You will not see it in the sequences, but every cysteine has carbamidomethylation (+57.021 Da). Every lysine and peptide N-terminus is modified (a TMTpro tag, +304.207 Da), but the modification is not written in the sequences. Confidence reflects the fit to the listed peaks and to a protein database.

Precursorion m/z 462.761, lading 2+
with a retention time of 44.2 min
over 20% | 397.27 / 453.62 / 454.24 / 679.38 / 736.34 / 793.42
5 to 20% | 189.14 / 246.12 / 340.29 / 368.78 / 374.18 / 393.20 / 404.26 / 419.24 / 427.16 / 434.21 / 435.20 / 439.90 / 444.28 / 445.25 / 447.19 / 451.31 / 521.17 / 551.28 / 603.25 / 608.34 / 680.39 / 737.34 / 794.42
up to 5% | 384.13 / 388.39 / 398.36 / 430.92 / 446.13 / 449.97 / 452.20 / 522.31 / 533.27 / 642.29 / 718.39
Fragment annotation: y2 (189.14), y3 (246.12), y5 (374.18), b1 (404.26), prec-H2O++ (453.62), y6 (521.17), y6 isotope (522.31), b2-H2O (533.27), b2 (551.28), b3 (608.34), b4 (679.38), b4 isotope (680.39), b5-H2O (718.39), b5 (736.34), b5 isotope (737.34), b6 (793.42), b6 isotope (794.42)
Match: VM(+15.99)GAGGL
ID confidence: 99%
Modifications: oxidation on M2; Theoretical neutral mass: 923.5071 Da; Share of listed intensity explained: 51%; Bond coverage: 6 of 6; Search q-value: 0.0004; Protein: Isoform GARP2 of Cyclic nucleotide-gated channel beta-1 (CNGB1, Q14028-3); Protein positions: 293-299

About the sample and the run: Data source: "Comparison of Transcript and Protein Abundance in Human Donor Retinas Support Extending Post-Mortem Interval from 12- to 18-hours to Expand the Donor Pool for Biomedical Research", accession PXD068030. Taxonomy: Homo sapiens. Experimental condition: material: retina (macular punch inferior to fovea); mixed in multiplex: post-mortem interval 12 h and 18 h, 7 donors; fraction: high pH fraction 20% acetonitrile. Protein cleavage by trypsin. Measured on Orbitrap Eclipse (CID). Low-resolution MS/MS; allow 0.5 m/z on fragment masses.